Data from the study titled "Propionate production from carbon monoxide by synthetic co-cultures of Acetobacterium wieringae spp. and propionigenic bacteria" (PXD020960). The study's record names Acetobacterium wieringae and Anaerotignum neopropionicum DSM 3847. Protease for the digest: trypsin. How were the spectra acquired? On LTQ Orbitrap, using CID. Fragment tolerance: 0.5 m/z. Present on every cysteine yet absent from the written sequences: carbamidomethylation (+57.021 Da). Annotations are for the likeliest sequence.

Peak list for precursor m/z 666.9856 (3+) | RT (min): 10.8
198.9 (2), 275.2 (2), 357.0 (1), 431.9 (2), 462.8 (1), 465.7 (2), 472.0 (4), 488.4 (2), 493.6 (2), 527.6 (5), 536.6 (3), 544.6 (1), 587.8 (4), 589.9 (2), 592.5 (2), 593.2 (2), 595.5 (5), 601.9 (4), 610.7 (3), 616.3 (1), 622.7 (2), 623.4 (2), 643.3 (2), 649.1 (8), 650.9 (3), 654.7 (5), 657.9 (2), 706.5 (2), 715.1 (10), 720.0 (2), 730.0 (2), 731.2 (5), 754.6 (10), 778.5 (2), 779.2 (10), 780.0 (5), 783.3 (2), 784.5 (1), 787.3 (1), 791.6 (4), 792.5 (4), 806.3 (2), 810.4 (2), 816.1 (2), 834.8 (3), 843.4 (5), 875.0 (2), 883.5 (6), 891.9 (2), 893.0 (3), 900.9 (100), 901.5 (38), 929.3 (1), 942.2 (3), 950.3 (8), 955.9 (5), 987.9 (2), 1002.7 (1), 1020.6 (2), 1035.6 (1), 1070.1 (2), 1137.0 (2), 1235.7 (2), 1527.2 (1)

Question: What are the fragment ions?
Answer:
472.0,y8²⁺
593.2,y10²⁺
650.9,y11²⁺
715.1,y12²⁺
779.2,y13²⁺
843.4,y14²⁺
891.9,y15-H2O²⁺
900.9,y15²⁺
950.3,y16²⁺

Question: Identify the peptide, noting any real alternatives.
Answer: VVDQEQDDQPVNQNDKK
Assignment confidence: confident
Alternatives: nothing close

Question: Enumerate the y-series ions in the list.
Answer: y8, y10, y11, y12, y13, y14, y15 and y16.